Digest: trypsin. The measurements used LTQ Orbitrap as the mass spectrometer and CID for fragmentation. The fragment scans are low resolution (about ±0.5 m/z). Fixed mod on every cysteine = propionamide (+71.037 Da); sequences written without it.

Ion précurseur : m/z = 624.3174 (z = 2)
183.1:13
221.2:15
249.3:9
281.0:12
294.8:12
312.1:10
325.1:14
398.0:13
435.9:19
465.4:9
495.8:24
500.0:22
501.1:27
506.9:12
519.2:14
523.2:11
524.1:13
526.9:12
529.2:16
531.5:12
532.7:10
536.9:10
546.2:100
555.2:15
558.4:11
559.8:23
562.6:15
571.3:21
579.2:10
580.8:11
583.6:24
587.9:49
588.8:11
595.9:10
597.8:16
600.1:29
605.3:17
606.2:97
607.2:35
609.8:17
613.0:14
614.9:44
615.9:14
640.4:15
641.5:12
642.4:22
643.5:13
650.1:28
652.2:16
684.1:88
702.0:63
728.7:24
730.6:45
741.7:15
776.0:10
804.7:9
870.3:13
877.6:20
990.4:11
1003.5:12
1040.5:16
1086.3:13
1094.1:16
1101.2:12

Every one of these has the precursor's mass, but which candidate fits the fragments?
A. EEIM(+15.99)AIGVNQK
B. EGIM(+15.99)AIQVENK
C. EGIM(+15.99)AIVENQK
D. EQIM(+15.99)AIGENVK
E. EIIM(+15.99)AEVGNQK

Candidate D. Tally of matched b and y ions: 3 for A, 4 for B, 4 for C, 9 for D and 2 for E.

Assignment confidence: 0.99
Explained peaks:
m/z 495.8: y9²⁺
m/z 546.2: y5
m/z 559.8: y10²⁺
m/z 571.3: b5-H2O
m/z 614.9: prec-H2O²⁺
m/z 642.4: y6-NH3
m/z 730.6: y7
m/z 877.6: y8
m/z 990.4: y9